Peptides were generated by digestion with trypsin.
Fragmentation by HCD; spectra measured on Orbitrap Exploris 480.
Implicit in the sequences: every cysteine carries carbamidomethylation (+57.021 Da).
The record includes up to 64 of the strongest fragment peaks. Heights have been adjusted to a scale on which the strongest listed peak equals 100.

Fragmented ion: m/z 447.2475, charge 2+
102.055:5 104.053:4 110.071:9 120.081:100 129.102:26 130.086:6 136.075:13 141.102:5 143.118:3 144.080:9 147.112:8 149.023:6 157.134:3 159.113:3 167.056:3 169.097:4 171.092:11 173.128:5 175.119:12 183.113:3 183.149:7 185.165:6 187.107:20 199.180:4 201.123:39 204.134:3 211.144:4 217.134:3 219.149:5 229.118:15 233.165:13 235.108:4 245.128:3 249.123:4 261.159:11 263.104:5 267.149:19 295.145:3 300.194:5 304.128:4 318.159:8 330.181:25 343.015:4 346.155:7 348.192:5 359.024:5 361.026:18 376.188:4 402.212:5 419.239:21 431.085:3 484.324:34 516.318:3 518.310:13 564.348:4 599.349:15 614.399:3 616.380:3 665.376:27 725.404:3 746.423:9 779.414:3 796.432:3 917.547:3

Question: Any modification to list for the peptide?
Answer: None.

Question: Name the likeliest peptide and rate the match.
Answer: DLFVPFR (0.85) / other (0.15)

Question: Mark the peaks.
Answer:
175.119,y1 +R
419.239,y3 +PF
518.310,y4 +V
665.376,y5 +F
229.118,b2 +DL
376.188,b3 +F
402.212,y3-NH3
201.123,a2
348.192,a3
120.081,immonium F

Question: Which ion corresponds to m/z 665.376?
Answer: That peak, m/z 665.376, is y5: the last 5 residues (FVPFR), charge 1+.

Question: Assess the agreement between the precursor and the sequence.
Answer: Taking 447.2476 as the calculated m/z, the error equals -0.3 ppm.

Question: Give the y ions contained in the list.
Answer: y1, y3, y4 and y5.

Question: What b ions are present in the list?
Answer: b2 and b3.